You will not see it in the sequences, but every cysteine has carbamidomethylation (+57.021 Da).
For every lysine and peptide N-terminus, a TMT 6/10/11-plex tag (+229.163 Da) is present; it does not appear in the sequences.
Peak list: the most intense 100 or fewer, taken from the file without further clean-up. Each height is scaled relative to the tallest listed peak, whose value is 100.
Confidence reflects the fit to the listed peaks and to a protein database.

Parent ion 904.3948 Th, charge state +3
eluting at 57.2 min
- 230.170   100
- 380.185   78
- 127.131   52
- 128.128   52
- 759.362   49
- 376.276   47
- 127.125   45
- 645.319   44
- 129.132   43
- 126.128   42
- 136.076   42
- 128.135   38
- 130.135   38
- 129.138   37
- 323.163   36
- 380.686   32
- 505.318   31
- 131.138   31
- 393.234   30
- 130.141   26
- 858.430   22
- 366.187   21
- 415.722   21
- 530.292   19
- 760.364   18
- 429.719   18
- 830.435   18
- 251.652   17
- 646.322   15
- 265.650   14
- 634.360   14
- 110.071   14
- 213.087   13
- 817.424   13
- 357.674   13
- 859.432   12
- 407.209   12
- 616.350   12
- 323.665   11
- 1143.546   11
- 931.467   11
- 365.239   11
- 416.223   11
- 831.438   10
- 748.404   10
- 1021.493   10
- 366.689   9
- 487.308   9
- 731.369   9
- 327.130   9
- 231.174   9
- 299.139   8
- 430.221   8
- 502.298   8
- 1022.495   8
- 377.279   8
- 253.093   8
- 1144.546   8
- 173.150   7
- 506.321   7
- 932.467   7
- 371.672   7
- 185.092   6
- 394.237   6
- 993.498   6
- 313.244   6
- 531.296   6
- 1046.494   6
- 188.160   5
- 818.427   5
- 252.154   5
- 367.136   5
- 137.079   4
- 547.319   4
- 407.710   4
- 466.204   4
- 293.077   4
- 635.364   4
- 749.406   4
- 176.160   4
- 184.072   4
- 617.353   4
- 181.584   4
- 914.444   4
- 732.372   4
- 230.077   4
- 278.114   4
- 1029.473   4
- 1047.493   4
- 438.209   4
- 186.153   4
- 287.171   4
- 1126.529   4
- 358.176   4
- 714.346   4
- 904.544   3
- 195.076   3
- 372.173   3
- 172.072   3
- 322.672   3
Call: YHDNVYYNGDPDNS[Phospho]NEEK [probable] / YHDNVYY[Phospho]NGDPDNSNEEK [outside chance]
Same sequence; the site is what is uncertain.
Molecular formula: C108[13C]8H166N27[15N]2O44P; Error: +1.3 ppm; Explained intensity: 87%; Protein: Kinase (PF3D7_1316100, Q8IEF3); Protein positions: 1374-1391; Precursor neutral mass: 2710.163 Da; Order taken from the database: Y7-S14
What each peak is, taking the likeliest candidate: 230.170 intact tag, 380.185 b4^2+, 127.131 tag reporter, 128.128 tag reporter, 759.362 b4, 376.276 y1, 127.125 tag reporter, 645.319 b3, 129.132 tag reporter, 126.128 tag reporter, 136.076 Y immonium, 128.135 tag reporter, 130.135 tag reporter, 129.138 tag reporter, 323.163 b3^2+, 380.686 b4^2+ M+1, 505.318 y2, 131.138 tag reporter, 393.234 b1, 130.141 tag reporter, 858.430 b5, 530.292 b2, 760.364 b4 M+1, 429.719 b5^2+, 830.435 a5, 646.322 b3 M+1, 265.650 b2^2+, 634.360 y3, 110.071 H immonium, 213.087 int DP, 817.424 y5-H3PO4, 859.432 b5 M+1, 616.350 y3-H2O, 323.665 b3^2+ M+1, 1143.546 y8-H3PO4, 931.467 y6-H3PO4, 365.239 a1, 831.438 a5 M+1, 748.404 y4, 1021.493 b6, 487.308 y2-H2O, 731.369 a4, 327.130 int PDN, 231.174 intact tag M+1, 430.221 b5^2+ M+1, 502.298 a2, 1022.495 b6 M+1, 377.279 y1 M+1, 253.093 int HD, 1144.546 y8-H3PO4 M+1, 506.321 y2 M+1, 932.467 y6-H3PO4 M+1, 371.672 b4-NH3^2+, 185.092 int DP-CO, 394.237 b1 M+1, 993.498 a6, 531.296 b2 M+1, 1046.494 y7-H3PO4, 818.427 y5-H3PO4 M+1, 367.136 int HDN, 137.079 Y immonium M+1, 466.204 int HDNV, 635.364 y3 M+1, 749.406 y4 M+1, 617.353 y3-H2O M+1, 732.372 a4 M+1, 230.077 int DN, 278.114 int YN, 1047.493 y7-H3PO4 M+1, 372.173 b4-NH3^2+ M+1, 172.072 int NG

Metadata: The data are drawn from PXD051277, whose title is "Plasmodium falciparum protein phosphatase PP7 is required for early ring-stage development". Species of origin: Plasmodium falciparum 3D7. The sample: strain: 3D7 DiCre PP7-HA:loxP; material: schizonts (saponin-lysed parasite pellet); medium: RPMI 1640 with Albumax II in human erythrocytes; extract: SMOAC phosphopeptide enrichment, basic reversed-phase fractionation; tmt channels: vehicle (DMSO) vs rapamycin-induced PP7 disruption, 5 each; fraction: fraction 4. Digestion of the proteins employed trypsin. The peptide ions were fragmented by HCD; the mass spectrometer was Orbitrap Eclipse.